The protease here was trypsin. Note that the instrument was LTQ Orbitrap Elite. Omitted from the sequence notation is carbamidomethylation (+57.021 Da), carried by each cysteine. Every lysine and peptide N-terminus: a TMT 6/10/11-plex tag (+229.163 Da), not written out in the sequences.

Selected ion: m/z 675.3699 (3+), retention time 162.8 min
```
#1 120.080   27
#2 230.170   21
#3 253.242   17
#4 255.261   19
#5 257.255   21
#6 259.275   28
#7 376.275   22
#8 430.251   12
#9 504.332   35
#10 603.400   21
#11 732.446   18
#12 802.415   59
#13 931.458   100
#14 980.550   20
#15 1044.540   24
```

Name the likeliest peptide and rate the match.
AEGTVDEIFTEVQK
Match probability: 0.99

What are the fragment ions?
120.080  imm(F)
230.170  tag ion
376.275  y1
430.251  b2
504.332  y2
603.400  y3
732.446  y4
802.415  b6
931.458  b7
980.550  y6
1044.540  b8

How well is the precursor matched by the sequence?
The m/z should be 675.3699 in theory, so the error is 0.0 ppm.